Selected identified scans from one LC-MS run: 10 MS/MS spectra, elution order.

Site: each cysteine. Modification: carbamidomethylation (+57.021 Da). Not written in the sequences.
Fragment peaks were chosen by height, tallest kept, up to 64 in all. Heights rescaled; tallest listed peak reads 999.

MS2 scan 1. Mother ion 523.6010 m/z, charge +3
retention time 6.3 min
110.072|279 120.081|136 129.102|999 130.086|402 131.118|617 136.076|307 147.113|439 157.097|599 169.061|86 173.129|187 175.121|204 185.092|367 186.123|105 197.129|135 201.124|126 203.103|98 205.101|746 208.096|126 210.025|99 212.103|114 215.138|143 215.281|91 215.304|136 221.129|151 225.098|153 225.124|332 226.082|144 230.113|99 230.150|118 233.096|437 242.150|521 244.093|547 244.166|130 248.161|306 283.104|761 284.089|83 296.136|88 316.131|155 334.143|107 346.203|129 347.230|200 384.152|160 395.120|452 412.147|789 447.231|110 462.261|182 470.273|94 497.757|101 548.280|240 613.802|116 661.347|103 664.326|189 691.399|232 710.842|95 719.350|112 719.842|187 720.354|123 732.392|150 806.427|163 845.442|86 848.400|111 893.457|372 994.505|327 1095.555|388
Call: IQTMTTSDTKDVTK, 99%
Backbone bonds with an ion: 11 of 13; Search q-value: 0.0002; Protein's organism: Brachypodium distachyon; Residues whose order the peaks leave open: I1-Q2, T9-K10
Peak annotations:
110.072|279 [none] 120.081|136 [none] 129.102|999 [y1-18] 130.086|402 [y1-17] 131.118|617 [none] 136.076|307 [none] 147.113|439 [y1] 157.097|599 [none] 169.061|86 [none] 173.129|187 [none] 175.121|204 [none] 185.092|367 [none] 186.123|105 [none] 197.129|135 [none] 201.124|126 [none] 203.103|98 [none] 205.101|746 [none] 208.096|126 [none] 210.025|99 [none] 212.103|114 [none] 215.138|143 [none] 215.281|91 [none] 215.304|136 [none] 221.129|151 [none] 225.098|153 [none] 225.124|332 [b2-17] 226.082|144 [none] 230.113|99 [none] 230.150|118 [y2-18] 233.096|437 [none] 242.150|521 [b2] 244.093|547 [none] 244.166|130 [none] 248.161|306 [y2] 283.104|761 [none] 284.089|83 [none] 296.136|88 [none] 316.131|155 [internal TMT-18] 334.143|107 [internal TMT] 346.203|129 [y6^2] 347.230|200 [y3] 384.152|160 [none] 395.120|452 [none] 412.147|789 [none] 447.231|110 [y8^2] 462.261|182 [y4] 470.273|94 [none] 497.757|101 [y9^2] 548.280|240 [y10^2] 613.802|116 [y11^2] 661.347|103 [none] 664.326|189 [y12^2] 691.399|232 [y6] 710.842|95 [none] 719.350|112 [y13-18^2] 719.842|187 [y13-17^2] 720.354|123 [none] 732.392|150 [none] 806.427|163 [y7] 845.442|86 [none] 848.400|111 [none] 893.457|372 [y8] 994.505|327 [y9] 1095.555|388 [y10]

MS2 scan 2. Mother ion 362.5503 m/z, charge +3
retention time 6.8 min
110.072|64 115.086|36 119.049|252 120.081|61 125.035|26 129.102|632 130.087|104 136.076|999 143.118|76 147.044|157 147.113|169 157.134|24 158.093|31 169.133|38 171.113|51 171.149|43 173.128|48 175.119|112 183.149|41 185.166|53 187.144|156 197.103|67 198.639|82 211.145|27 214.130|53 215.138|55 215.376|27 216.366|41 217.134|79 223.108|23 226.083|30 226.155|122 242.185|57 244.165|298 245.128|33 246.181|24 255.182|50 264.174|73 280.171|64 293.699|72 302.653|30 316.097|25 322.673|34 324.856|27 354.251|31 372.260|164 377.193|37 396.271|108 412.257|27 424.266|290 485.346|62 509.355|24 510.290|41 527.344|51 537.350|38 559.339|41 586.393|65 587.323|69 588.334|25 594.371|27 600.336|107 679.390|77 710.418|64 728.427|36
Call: IPFKPVEQK, 90%
Backbone bonds with an ion: 5 of 8; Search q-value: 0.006; Protein's organism: Brachypodium distachyon; Residues whose order the peaks leave open: P5-Q8
Peak annotations:
110.072|64 [none] 115.086|36 [none] 119.049|252 [none] 120.081|61 [imm. F] 125.035|26 [none] 129.102|632 [y1-18] 130.087|104 [y1-17] 136.076|999 [none] 143.118|76 [none] 147.044|157 [none] 147.113|169 [y1] 157.134|24 [none] 158.093|31 [none] 169.133|38 [none] 171.113|51 [none] 171.149|43 [none] 173.128|48 [none] 175.119|112 [none] 183.149|41 [a2] 185.166|53 [none] 187.144|156 [none] 197.103|67 [none] 198.639|82 [none] 211.145|27 [b2] 214.130|53 [none] 215.138|55 [none] 215.376|27 [none] 216.366|41 [none] 217.134|79 [none] 223.108|23 [none] 226.083|30 [none] 226.155|122 [none] 242.185|57 [none] 244.165|298 [none] 245.128|33 [none] 246.181|24 [none] 255.182|50 [none] 264.174|73 [none] 280.171|64 [none] 293.699|72 [none] 302.653|30 [none] 316.097|25 [none] 322.673|34 [none] 324.856|27 [y8^3] 354.251|31 [none] 372.260|164 [none] 377.193|37 [none] 396.271|108 [none] 412.257|27 [none] 424.266|290 [none] 485.346|62 [none] 509.355|24 [none] 510.290|41 [none] 527.344|51 [none] 537.350|38 [none] 559.339|41 [none] 586.393|65 [none] 587.323|69 [none] 588.334|25 [none] 594.371|27 [none] 600.336|107 [y5] 679.390|77 [none] 710.418|64 [y6-18] 728.427|36 [y6]

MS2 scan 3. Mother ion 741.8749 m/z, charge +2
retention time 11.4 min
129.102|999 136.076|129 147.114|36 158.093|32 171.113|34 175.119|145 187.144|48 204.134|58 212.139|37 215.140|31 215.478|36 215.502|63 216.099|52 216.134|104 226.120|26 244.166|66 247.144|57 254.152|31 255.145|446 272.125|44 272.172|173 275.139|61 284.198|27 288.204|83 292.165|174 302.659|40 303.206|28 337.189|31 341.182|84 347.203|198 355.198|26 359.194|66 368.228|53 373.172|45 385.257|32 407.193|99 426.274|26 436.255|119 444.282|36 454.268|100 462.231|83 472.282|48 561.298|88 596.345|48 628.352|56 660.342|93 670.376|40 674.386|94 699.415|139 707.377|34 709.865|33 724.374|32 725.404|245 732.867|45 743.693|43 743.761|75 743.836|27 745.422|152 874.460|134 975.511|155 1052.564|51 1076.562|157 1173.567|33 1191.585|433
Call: YKDTTEALVDATR, 98%
Backbone bonds with an ion: 11 of 12; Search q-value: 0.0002; Residues whose order the peaks leave open: A11-T12
Peak annotations:
129.102|999 [none] 136.076|129 [imm. Y] 147.114|36 [none] 158.093|32 [y1-17] 171.113|34 [none] 175.119|145 [y1] 187.144|48 [none] 204.134|58 [none] 212.139|37 [none] 215.140|31 [none] 215.478|36 [none] 215.502|63 [none] 216.099|52 [none] 216.134|104 [none] 226.120|26 [none] 244.166|66 [none] 247.144|57 [none] 254.152|31 [none] 255.145|446 [none] 272.125|44 [none] 272.172|173 [none] 275.139|61 [b2-17] 284.198|27 [internal ALV] 288.204|83 [none] 292.165|174 [b2] 302.659|40 [none] 303.206|28 [none] 337.189|31 [none] 341.182|84 [none] 347.203|198 [y3] 355.198|26 [none] 359.194|66 [none] 368.228|53 [none] 373.172|45 [none] 385.257|32 [none] 407.193|99 [b3] 426.274|26 [none] 436.255|119 [none] 444.282|36 [none] 454.268|100 [none] 462.231|83 [y4] 472.282|48 [none] 561.298|88 [y5] 596.345|48 [none] 628.352|56 [none] 660.342|93 [y12^2] 670.376|40 [none] 674.386|94 [y6] 699.415|139 [none] 707.377|34 [none] 709.865|33 [none] 724.374|32 [none] 725.404|245 [none] 732.867|45 [p-18^2] 743.693|43 [none] 743.761|75 [none] 743.836|27 [none] 745.422|152 [y7] 874.460|134 [y8] 975.511|155 [y9] 1052.564|51 [none] 1076.562|157 [y10] 1173.567|33 [y11-18] 1191.585|433 [y11]

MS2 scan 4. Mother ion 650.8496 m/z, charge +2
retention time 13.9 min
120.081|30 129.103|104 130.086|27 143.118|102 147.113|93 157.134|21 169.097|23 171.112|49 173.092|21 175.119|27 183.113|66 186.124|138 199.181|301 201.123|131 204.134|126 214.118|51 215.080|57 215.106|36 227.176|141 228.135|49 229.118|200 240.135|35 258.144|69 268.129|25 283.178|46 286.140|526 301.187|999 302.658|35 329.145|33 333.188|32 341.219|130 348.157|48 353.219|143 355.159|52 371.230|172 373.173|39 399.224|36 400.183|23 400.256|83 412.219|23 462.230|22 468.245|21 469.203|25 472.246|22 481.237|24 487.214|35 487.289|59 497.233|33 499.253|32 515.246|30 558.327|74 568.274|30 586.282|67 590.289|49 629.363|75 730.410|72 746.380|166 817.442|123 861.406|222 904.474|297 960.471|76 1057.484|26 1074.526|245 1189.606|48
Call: IINVDGVQEASR, 99%
Backbone bonds with an ion: 8 of 11; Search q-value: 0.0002; Protein's organism: Brachypodium distachyon; Residues whose order the peaks leave open: G6-V7, A10-S11
Peak annotations:
120.081|30 [none] 129.103|104 [none] 130.086|27 [none] 143.118|102 [none] 147.113|93 [none] 157.134|21 [none] 169.097|23 [none] 171.112|49 [none] 173.092|21 [none] 175.119|27 [y1] 183.113|66 [none] 186.124|138 [none] 199.181|301 [a2] 201.123|131 [none] 204.134|126 [none] 214.118|51 [none] 215.080|57 [none] 215.106|36 [none] 227.176|141 [b2] 228.135|49 [none] 229.118|200 [none] 240.135|35 [none] 258.144|69 [none] 268.129|25 [none] 283.178|46 [none] 286.140|526 [none] 301.187|999 [none] 302.658|35 [none] 329.145|33 [internal NVD] 333.188|32 [y3] 341.219|130 [b3] 348.157|48 [none] 353.219|143 [none] 355.159|52 [none] 371.230|172 [none] 373.173|39 [none] 399.224|36 [none] 400.183|23 [internal DGVQ] 400.256|83 [none] 412.219|23 [none] 462.230|22 [y4] 468.245|21 [none] 469.203|25 [none] 472.246|22 [none] 481.237|24 [none] 487.214|35 [none] 487.289|59 [none] 497.233|33 [none] 499.253|32 [none] 515.246|30 [none] 558.327|74 [none] 568.274|30 [none] 586.282|67 [none] 590.289|49 [y5] 629.363|75 [none] 730.410|72 [none] 746.380|166 [y7] 817.442|123 [none] 861.406|222 [y8] 904.474|297 [none] 960.471|76 [y9] 1057.484|26 [y10-17] 1074.526|245 [y10] 1189.606|48 [none]

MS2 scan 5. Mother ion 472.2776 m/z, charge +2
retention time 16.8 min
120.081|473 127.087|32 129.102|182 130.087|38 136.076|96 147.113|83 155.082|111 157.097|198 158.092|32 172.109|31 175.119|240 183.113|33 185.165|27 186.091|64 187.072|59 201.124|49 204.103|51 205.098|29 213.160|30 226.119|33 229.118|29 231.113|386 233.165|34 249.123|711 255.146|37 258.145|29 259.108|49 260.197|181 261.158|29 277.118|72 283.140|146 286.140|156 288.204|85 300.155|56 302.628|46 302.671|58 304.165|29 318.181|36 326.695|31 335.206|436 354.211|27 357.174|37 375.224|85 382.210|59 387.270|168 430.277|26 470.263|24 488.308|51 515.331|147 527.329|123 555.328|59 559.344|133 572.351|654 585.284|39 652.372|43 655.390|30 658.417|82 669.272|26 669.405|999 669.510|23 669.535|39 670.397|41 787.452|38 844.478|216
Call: VGEVALDLK, 99%
Backbone bonds with an ion: 8 of 8; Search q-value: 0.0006; Protein's organism: Brachypodium distachyon; Residues whose order the peaks leave open: none
Peak annotations:
120.081|473 [none] 127.087|32 [none] 129.102|182 [a2] 130.087|38 [y1-17] 136.076|96 [none] 147.113|83 [y1] 155.082|111 [none] 157.097|198 [b2] 158.092|32 [none] 172.109|31 [none] 175.119|240 [none] 183.113|33 [none] 185.165|27 [none] 186.091|64 [none] 187.072|59 [none] 201.124|49 [none] 204.103|51 [none] 205.098|29 [none] 213.160|30 [none] 226.119|33 [none] 229.118|29 [none] 231.113|386 [none] 233.165|34 [none] 249.123|711 [none] 255.146|37 [none] 258.145|29 [a3] 259.108|49 [none] 260.197|181 [y2] 261.158|29 [none] 277.118|72 [none] 283.140|146 [none] 286.140|156 [b3] 288.204|85 [none] 300.155|56 [none] 302.628|46 [none] 302.671|58 [none] 304.165|29 [none] 318.181|36 [none] 326.695|31 [none] 335.206|436 [none] 354.211|27 [none] 357.174|37 [none] 375.224|85 [y3] 382.210|59 [none] 387.270|168 [none] 430.277|26 [none] 470.263|24 [none] 488.308|51 [y4] 515.331|147 [none] 527.329|123 [none] 555.328|59 [none] 559.344|133 [y5] 572.351|654 [none] 585.284|39 [none] 652.372|43 [none] 655.390|30 [none] 658.417|82 [y6] 669.272|26 [none] 669.405|999 [none] 669.510|23 [none] 669.535|39 [none] 670.397|41 [none] 787.452|38 [y7] 844.478|216 [y8]
Another precursor seems to contribute: EFPGQVLR (2+, m/z 473.26): y1 175.12, b2 277.12, y2 288.20, y3 387.27, y4 515.33, y5 572.35, y6 669.41

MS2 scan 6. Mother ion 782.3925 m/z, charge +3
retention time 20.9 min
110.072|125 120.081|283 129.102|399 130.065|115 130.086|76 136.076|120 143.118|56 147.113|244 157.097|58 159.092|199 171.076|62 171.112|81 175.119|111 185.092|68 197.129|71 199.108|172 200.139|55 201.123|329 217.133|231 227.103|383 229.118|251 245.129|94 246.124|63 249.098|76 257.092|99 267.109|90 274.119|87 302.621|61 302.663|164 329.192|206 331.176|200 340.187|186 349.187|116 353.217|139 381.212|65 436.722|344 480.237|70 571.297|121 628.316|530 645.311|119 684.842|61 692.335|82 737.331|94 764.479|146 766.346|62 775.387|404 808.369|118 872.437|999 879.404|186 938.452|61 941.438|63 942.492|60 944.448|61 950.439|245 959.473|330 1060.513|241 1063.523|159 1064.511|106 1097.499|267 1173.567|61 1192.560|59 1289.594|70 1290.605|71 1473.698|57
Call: VESEKHIDFSLTSPFGGGQPGR, 90%
Backbone bonds with an ion: 10 of 21; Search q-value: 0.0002; Protein's organism: Brachypodium distachyon; Residues whose order the peaks leave open: V1-E2, S3-D8, F9-L11, G17-Q19, P20-G21
Peak annotations:
110.072|125 [imm. H] 120.081|283 [imm. F] 129.102|399 [none] 130.065|115 [none] 130.086|76 [none] 136.076|120 [none] 143.118|56 [none] 147.113|244 [none] 157.097|58 [internal SP-28] 159.092|199 [none] 171.076|62 [none] 171.112|81 [none] 175.119|111 [y1] 185.092|68 [internal SP] 197.129|71 [none] 199.108|172 [none] 200.139|55 [none] 201.123|329 [a2] 217.133|231 [internal PF-28] 227.103|383 [none] 229.118|251 [b2] 245.129|94 [internal PF] 246.124|63 [none] 249.098|76 [none] 257.092|99 [none] 267.109|90 [none] 274.119|87 [none] 302.621|61 [none] 302.663|164 [none] 329.192|206 [y3] 331.176|200 [none] 340.187|186 [none] 349.187|116 [none] 353.217|139 [none] 381.212|65 [none] 436.722|344 [y9^2] 480.237|70 [y10^2] 571.297|121 [y6] 628.316|530 [y7] 645.311|119 [none] 684.842|61 [b12-18^2] 692.335|82 [b6-18] 737.331|94 [none] 764.479|146 [none] 766.346|62 [none] 775.387|404 [y8] 808.369|118 [none] 872.437|999 [y9] 879.404|186 [none] 938.452|61 [b8] 941.438|63 [none] 942.492|60 [none] 944.448|61 [none] 950.439|245 [none] 959.473|330 [y10] 1060.513|241 [y11] 1063.523|159 [none] 1064.511|106 [none] 1097.499|267 [none] 1173.567|61 [none] 1192.560|59 [none] 1289.594|70 [none] 1290.605|71 [none] 1473.698|57 [none]

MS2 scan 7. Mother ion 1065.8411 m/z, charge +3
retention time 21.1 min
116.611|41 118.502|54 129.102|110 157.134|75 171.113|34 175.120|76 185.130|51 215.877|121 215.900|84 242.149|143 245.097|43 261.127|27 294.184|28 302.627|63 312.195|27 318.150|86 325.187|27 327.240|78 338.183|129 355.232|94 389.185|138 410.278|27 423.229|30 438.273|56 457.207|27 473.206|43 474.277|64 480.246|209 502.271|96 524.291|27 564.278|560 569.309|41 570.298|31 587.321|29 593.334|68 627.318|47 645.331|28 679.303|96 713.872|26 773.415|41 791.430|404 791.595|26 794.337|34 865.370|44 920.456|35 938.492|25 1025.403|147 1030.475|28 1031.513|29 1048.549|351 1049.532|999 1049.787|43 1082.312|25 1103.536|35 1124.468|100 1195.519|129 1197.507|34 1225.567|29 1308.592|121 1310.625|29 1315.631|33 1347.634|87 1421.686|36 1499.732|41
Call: AIGLM(ox)PM(ox)IDQGEKDDKIIAVCADDPEYR, 99%
Backbone bonds with an ion: 16 of 27; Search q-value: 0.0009; Residues whose order the peaks leave open: A1-I2, P6-M7, I8-K16, P25-E26
Peak annotations:
116.611|41 [none] 118.502|54 [none] 129.102|110 [none] 157.134|75 [a2] 171.113|34 [none] 175.120|76 [y1] 185.130|51 [b2] 215.877|121 [none] 215.900|84 [none] 242.149|143 [b3] 245.097|43 [none] 261.127|27 [none] 294.184|28 [none] 302.627|63 [none] 312.195|27 [none] 318.150|86 [internal GLM(ox)] 325.187|27 [none] 327.240|78 [a4] 338.183|129 [y2] 355.232|94 [b4] 389.185|138 [none] 410.278|27 [none] 423.229|30 [none] 438.273|56 [b5-64] 457.207|27 [none] 473.206|43 [internal PM(ox)ID] 474.277|64 [a5] 480.246|209 [none] 502.271|96 [b5] 524.291|27 [none] 564.278|560 [y4] 569.309|41 [none] 570.298|31 [none] 587.321|29 [none] 593.334|68 [none] 627.318|47 [none] 645.331|28 [none] 679.303|96 [y5] 713.872|26 [none] 773.415|41 [none] 791.430|404 [none] 791.595|26 [none] 794.337|34 [y6] 865.370|44 [y7] 920.456|35 [none] 938.492|25 [none] 1025.403|147 [y8] 1030.475|28 [none] 1031.513|29 [none] 1048.549|351 [none] 1049.532|999 [none] 1049.787|43 [none] 1082.312|25 [none] 1103.536|35 [none] 1124.468|100 [y9] 1195.519|129 [y10] 1197.507|34 [none] 1225.567|29 [y21^2] 1308.592|121 [y11] 1310.625|29 [none] 1315.631|33 [y23-64^2] 1347.634|87 [y23^2] 1421.686|36 [y12] 1499.732|41 [none]

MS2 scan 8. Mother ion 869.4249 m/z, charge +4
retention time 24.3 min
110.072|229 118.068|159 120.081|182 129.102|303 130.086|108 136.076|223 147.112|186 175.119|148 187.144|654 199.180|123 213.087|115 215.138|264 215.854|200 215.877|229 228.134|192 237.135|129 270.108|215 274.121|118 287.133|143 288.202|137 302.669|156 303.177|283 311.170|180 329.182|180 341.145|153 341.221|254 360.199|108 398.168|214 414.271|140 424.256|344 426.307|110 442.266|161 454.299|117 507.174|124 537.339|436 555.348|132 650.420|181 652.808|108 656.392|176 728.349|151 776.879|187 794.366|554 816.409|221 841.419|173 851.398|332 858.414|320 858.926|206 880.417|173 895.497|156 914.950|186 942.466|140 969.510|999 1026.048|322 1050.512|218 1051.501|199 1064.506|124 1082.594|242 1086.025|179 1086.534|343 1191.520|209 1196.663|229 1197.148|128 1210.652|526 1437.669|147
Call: VHEEEGIGPDQLAGDVLYYGDNHAGVVQLHSR, 90%
Backbone bonds with an ion: 12 of 31; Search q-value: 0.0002; Protein's organism: Brachypodium distachyon; Residues whose order the peaks leave open: V1-H2, E3-G6, P9-Q11, G14-V16, Y19-A24, G25-S31
Peak annotations:
110.072|229 [imm. H] 118.068|159 [none] 120.081|182 [none] 129.102|303 [none] 130.086|108 [none] 136.076|223 [imm. Y] 147.112|186 [none] 175.119|148 [y1] 187.144|654 [none] 199.180|123 [none] 213.087|115 [none] 215.138|264 [none] 215.854|200 [none] 215.877|229 [none] 228.134|192 [internal GIG] 237.135|129 [b2] 270.108|215 [internal GPD] 274.121|118 [none] 287.133|143 [none] 288.202|137 [none] 302.669|156 [none] 303.177|283 [none] 311.170|180 [none] 329.182|180 [none] 341.145|153 [b6^2] 341.221|254 [none] 360.199|108 [none] 398.168|214 [internal GPDQ] 414.271|140 [none] 424.256|344 [none] 426.307|110 [none] 442.266|161 [none] 454.299|117 [none] 507.174|124 [none] 537.339|436 [none] 555.348|132 [none] 650.420|181 [none] 652.808|108 [b12^2] 656.392|176 [none] 728.349|151 [none] 776.879|187 [y14^2] 794.366|554 [b7] 816.409|221 [none] 841.419|173 [none] 851.398|332 [b8] 858.414|320 [y15^2] 858.926|206 [none] 880.417|173 [b17^2] 895.497|156 [y8] 914.950|186 [y16^2] 942.466|140 [none] 969.510|999 [none] 1026.048|322 [none] 1050.512|218 [y19^2] 1051.501|199 [none] 1064.506|124 [none] 1082.594|242 [none] 1086.025|179 [y20^2] 1086.534|343 [y20^2 M+1] 1191.520|209 [b11] 1196.663|229 [none] 1197.148|128 [none] 1210.652|526 [none] 1437.669|147 [none]

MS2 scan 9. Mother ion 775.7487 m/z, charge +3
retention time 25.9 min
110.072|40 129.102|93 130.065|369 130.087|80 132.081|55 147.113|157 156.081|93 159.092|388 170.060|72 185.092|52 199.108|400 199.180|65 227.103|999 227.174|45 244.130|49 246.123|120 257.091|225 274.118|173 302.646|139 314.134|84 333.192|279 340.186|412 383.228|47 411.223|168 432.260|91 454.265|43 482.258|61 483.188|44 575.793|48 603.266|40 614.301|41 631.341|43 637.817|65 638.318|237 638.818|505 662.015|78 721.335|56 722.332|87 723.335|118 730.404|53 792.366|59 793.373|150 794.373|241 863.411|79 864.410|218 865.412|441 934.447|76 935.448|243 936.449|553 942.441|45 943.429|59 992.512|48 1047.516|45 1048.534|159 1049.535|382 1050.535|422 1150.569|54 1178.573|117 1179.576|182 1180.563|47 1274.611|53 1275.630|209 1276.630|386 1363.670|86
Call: LLDPPLHEFLPEGHVEDIVR, 90%
Backbone bonds with an ion: 5 of 19; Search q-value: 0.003; Protein's organism: Brachypodium distachyon; Residues whose order the peaks leave open: P4-L10, P11-H14, E16-R20
Peak annotations:
110.072|40 [imm. H] 129.102|93 [none] 130.065|369 [none] 130.087|80 [none] 132.081|55 [none] 147.113|157 [none] 156.081|93 [none] 159.092|388 [none] 170.060|72 [none] 185.092|52 [none] 199.108|400 [none] 199.180|65 [a2] 227.103|999 [none] 227.174|45 [b2] 244.130|49 [none] 246.123|120 [none] 257.091|225 [none] 274.118|173 [none] 302.646|139 [none] 314.134|84 [none] 333.192|279 [none] 340.186|412 [none] 383.228|47 [none] 411.223|168 [none] 432.260|91 [none] 454.265|43 [none] 482.258|61 [none] 483.188|44 [none] 575.793|48 [y10^2] 603.266|40 [none] 614.301|41 [none] 631.341|43 [y5] 637.817|65 [none] 638.318|237 [none] 638.818|505 [none] 662.015|78 [y17^3] 721.335|56 [none] 722.332|87 [none] 723.335|118 [none] 730.404|53 [y6] 792.366|59 [none] 793.373|150 [none] 794.373|241 [none] 863.411|79 [none] 864.410|218 [none] 865.412|441 [none] 934.447|76 [none] 935.448|243 [none] 936.449|553 [none] 942.441|45 [none] 943.429|59 [none] 992.512|48 [y17^2] 1047.516|45 [none] 1048.534|159 [none] 1049.535|382 [none] 1050.535|422 [none] 1150.569|54 [y10] 1178.573|117 [none] 1179.576|182 [none] 1180.563|47 [none] 1274.611|53 [none] 1275.630|209 [none] 1276.630|386 [none] 1363.670|86 [none]

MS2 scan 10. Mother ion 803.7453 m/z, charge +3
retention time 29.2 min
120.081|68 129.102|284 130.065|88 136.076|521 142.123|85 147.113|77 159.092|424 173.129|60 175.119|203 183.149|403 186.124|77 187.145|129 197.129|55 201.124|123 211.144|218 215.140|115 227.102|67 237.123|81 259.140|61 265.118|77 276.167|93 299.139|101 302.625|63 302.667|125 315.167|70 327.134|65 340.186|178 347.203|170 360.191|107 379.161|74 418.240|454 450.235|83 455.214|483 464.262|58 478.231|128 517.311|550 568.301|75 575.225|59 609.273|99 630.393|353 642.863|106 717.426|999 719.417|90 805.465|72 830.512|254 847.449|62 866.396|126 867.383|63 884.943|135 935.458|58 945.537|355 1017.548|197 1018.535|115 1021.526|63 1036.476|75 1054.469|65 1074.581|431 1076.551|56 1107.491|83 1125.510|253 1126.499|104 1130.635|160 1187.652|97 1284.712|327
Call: YKDAMWASTAPIEDISLVAATR, 99%
Backbone bonds with an ion: 16 of 21; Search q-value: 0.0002; Protein's organism: Brachypodium distachyon; Residues whose order the peaks leave open: Y1-A4, W6-A7, S8-T9
Peak annotations:
120.081|68 [none] 129.102|284 [none] 130.065|88 [none] 136.076|521 [imm. Y] 142.123|85 [none] 147.113|77 [none] 159.092|424 [imm. W] 173.129|60 [internal IS-28] 175.119|203 [y1] 183.149|403 [internal PI-28] 186.124|77 [none] 187.145|129 [none] 197.129|55 [none] 201.124|123 [internal IS] 211.144|218 [internal PI] 215.140|115 [none] 227.102|67 [none] 237.123|81 [none] 259.140|61 [y2-17] 265.118|77 [none] 276.167|93 [y2] 299.139|101 [none] 302.625|63 [none] 302.667|125 [none] 315.167|70 [internal KDA] 327.134|65 [none] 340.186|178 [internal PIE] 347.203|170 [y3] 360.191|107 [none] 379.161|74 [none] 418.240|454 [y4] 450.235|83 [a4] 455.214|483 [internal PIED] 464.262|58 [y9-18^2] 478.231|128 [b4] 517.311|550 [y5] 568.301|75 [internal PIEDI] 575.225|59 [none] 609.273|99 [b5] 630.393|353 [y6] 642.863|106 [y12^2] 717.426|999 [y7] 719.417|90 [none] 805.465|72 [none] 830.512|254 [y8] 847.449|62 [none] 866.396|126 [b7] 867.383|63 [none] 884.943|135 [none] 935.458|58 [none] 945.537|355 [y9] 1017.548|197 [none] 1018.535|115 [none] 1021.526|63 [none] 1036.476|75 [none] 1054.469|65 [b9] 1074.581|431 [y10] 1076.551|56 [none] 1107.491|83 [b10-18] 1125.510|253 [b10] 1126.499|104 [none] 1130.635|160 [none] 1187.652|97 [y11] 1284.712|327 [y12]

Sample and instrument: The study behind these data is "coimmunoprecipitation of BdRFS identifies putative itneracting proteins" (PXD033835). The sample derives from Brachypodium distachyon. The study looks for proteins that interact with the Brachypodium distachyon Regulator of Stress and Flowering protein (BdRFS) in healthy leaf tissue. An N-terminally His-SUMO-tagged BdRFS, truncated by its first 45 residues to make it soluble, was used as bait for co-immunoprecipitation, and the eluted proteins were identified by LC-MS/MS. Conditions of this sample: material: leaf; health: healthy; extract: co-immunoprecipitation eluate, in-gel trypsin digest. The digestion used trypsin. Instrument and fragmentation method: Q Exactive HF, HCD.